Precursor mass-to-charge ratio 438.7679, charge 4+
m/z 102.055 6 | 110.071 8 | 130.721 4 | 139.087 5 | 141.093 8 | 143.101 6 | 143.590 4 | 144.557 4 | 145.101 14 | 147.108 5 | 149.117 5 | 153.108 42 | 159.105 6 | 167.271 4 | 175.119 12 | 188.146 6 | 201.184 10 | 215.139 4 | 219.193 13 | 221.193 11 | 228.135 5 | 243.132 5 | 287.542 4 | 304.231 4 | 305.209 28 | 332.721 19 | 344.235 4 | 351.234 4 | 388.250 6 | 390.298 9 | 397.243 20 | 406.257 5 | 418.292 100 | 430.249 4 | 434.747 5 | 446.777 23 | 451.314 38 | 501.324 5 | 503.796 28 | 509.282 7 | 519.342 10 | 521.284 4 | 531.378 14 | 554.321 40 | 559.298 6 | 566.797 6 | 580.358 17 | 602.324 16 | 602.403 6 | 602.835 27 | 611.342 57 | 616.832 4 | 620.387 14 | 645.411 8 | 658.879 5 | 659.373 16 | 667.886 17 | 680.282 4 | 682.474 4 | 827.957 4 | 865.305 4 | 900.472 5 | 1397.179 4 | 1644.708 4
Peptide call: [iTRAQ8plex]-ILNTNVEGK[iTRAQ8plex]R, very strong
Formula: C62[13C]14H134N22[15N]2O22
Calculated mass: 1751.0515 Da
Error: -5.1 ppm
Matched intensity: 55%
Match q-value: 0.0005
Protein: 40S ribosomal protein S18 (PHATRDRAFT_30486, B7GB86)
Protein positions: 17-26
Residues the ladder does not order: G8-K9
Peak identities: [(175.119, "y1"), (332.721, "y3++"), (397.243, "y4++"), (446.777, "y5++"), (503.796, "y6++"), (554.321, "y7++"), (611.342, "y8++"), (667.886, "y9++"), (418.292, "b1"), (531.378, "b2"), (645.411, "b3"), (602.835, "y8-NH3++"), (658.879, "y9-H2O++"), (659.373, "y9-NH3++"), (390.298, "a1"), (228.135, "int LN"), (102.055, "E immonium"), (305.209, "tag ion")]

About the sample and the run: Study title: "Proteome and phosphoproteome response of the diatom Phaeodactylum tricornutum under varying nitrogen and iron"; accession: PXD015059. The sample was obtained from Phaeodactylum tricornutum. Sample details: material: cells. Peptides were generated by digestion with trypsin. Instrument of acquisition: LTQ Orbitrap Velos.